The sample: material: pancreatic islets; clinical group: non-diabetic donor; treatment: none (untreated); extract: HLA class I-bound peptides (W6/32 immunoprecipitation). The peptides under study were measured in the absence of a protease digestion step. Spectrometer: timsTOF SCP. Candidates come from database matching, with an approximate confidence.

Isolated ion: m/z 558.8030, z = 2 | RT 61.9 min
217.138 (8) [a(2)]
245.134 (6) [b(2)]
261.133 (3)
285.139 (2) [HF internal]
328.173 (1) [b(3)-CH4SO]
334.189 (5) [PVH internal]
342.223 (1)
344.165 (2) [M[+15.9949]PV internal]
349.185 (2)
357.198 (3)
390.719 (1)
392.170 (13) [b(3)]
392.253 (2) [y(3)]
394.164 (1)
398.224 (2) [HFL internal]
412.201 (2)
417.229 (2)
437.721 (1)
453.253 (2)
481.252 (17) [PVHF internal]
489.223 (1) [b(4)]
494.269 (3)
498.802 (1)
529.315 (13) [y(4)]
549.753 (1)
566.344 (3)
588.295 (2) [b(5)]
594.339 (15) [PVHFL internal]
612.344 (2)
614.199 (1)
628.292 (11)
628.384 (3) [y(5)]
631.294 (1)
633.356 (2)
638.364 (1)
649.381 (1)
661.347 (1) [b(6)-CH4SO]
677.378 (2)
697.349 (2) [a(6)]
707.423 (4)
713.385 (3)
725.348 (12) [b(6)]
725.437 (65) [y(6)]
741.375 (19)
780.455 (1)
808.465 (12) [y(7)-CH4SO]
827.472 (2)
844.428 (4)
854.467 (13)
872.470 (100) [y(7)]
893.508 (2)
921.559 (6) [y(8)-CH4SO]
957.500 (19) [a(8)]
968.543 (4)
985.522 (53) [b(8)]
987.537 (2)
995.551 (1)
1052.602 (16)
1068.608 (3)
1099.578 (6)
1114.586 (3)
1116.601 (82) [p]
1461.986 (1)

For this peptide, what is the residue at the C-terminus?
L/I, leucine or isoleucine.

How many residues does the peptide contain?
Number of residues: 9.

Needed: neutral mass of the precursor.
1115.591 Da, the result of (m/z minus 1.00728) times 2.

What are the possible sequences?
MLM[+15.9949]PVHFLL
Estimated confidence: 98%

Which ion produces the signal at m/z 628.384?
m/z 628.384 = y(5); the last 5 residues (VHFLL), charge 1+.

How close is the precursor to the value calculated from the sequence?
With a calculated m/z of 558.8008, the error comes to +3.8 ppm.

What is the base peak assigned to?
That peak, m/z 872.470, is y(7): the last 7 residues (MPVHFLL), charge 1+.